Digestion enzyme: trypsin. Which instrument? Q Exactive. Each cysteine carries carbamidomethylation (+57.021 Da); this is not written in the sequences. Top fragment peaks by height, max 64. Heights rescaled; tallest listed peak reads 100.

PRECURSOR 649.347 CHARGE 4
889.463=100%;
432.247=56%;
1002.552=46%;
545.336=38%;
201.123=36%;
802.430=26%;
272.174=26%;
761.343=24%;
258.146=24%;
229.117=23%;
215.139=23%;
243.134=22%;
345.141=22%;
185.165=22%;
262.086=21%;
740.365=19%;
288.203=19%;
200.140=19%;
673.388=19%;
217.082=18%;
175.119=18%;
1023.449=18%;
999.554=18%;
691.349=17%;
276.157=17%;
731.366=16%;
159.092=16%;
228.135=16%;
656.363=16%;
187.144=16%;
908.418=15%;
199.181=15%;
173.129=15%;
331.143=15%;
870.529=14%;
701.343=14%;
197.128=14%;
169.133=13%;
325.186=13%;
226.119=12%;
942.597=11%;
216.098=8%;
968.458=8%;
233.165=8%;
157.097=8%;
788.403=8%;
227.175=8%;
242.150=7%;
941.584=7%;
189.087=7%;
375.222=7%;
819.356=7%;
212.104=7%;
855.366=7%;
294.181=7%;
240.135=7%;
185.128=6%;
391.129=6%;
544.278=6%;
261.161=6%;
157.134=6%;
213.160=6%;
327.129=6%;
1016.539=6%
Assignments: 276.157 y2, 375.222 y3, 432.247 y4, 545.336 y5, 673.388 y6, 802.430 y7, 889.463 y8, 1002.552 y9, 262.086 b2, 391.129 b3, 761.343 b6, 908.418 b7, 1023.449 b8, 740.365 b12^2, 258.146 y2-18, 656.363 y6-17, 327.129 b3-64, 731.366 b12-18^2, 788.403 b13-17^2, 157.097 GV internal, 173.129 IS-28 internal, 187.144 TI-28 internal, 189.087 SE-28 internal, 197.128 TI-18 internal, 199.181 II-28 internal, 200.140 VQ-28 internal, 201.123 IS internal, 215.139 TI internal, 217.082 SE internal, 227.175 II internal, 228.135 VQ internal, 229.117 VE internal, 233.165 IF-28 internal, 242.150 QL internal, 243.134 EI internal, 261.161 IF internal, 345.141 SEQ internal
Top candidate: M(+15.99)NEKEIFDKVQTIISEQLGVEK
Estimated confidence: 99%
Molecular formula: C113H188N28O39S; Calculated mass: 2593.3309 Da